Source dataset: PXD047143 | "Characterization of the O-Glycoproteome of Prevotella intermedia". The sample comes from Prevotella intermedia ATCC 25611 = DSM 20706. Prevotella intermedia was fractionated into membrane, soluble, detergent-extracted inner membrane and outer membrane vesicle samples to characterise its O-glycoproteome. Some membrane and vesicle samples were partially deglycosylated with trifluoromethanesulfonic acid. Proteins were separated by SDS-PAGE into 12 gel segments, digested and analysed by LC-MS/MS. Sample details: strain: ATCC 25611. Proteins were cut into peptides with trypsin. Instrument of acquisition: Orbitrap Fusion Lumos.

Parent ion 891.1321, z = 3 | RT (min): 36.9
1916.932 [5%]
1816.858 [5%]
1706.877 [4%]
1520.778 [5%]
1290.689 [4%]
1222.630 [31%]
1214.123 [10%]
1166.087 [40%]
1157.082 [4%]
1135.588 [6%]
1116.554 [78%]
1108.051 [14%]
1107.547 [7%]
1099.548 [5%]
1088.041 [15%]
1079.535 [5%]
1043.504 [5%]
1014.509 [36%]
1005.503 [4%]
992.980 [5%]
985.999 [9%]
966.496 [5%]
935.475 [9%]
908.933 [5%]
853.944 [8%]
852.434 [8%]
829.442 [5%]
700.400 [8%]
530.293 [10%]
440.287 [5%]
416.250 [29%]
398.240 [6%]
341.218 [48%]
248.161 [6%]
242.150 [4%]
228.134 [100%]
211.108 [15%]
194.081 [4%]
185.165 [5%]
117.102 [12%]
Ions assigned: y2 248.161 | y4 416.250 | y5 530.293 | y7 700.400 | y8 829.442 | y9 966.496 | y12 1290.689 | y14 1520.778 | y16 1706.877 | y16^2 853.944 | y17^2 935.475 | y18^2 985.999 | y19^2 1014.509 | y20^2 1088.041 | y21^2 1116.554 | y22^2 1166.087 | y23^2 1222.630 | b2 228.134 | b3 341.218 | b4 440.287 | y4-H2O 398.240 | y19-H2O^2 1005.503 | y20-NH3^2 1079.535 | y21-H2O^2 1107.547 | y22-H2O^2 1157.082 | y23-NH3^2 1214.123 | b2-NH3 211.108 | int(QL) 242.150 | y21-H2O^2+i 1108.051
Candidate: VQLVGFGTYSVTERPAHEGINPATK [0.99]
Mods: none | Theoretical neutral mass: 2670.3766 Da | Error: -0.8 ppm | Matched intensity: 89% | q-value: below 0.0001 | Measured neutral mass: 2670.374 Da